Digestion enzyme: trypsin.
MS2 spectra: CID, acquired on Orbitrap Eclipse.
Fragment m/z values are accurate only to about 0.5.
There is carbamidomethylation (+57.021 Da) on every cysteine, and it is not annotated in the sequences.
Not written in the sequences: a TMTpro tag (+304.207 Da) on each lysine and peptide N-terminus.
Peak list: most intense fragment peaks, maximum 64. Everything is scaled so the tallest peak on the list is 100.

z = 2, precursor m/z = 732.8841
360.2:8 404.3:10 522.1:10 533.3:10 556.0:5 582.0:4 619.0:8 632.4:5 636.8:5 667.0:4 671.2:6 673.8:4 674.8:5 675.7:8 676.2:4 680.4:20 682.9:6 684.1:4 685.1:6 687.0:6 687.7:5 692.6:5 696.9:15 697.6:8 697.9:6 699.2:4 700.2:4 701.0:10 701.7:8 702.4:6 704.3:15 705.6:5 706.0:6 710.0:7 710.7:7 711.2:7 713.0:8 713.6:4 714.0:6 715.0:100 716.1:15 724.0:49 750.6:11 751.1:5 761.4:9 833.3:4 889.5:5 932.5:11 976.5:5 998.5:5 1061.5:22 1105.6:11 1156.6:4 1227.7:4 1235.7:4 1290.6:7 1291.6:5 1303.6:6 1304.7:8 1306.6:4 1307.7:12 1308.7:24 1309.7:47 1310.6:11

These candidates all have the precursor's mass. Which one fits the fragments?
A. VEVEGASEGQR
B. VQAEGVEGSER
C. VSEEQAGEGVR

VEVEGASEGQR, candidate A.

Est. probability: 0.99
Peak labels:
m/z 360.2: y3
m/z 704.3: y7
m/z 833.3: y8
m/z 932.5: y9
m/z 1061.5: y10
m/z 404.3: b1
m/z 533.3: b2
m/z 632.4: b3
m/z 761.4: b4
m/z 889.5: b6
m/z 976.5: b7
m/z 1105.6: b8
m/z 1290.6: b10
m/z 724.0: p-H2O^2+
m/z 1291.6: b10 iso1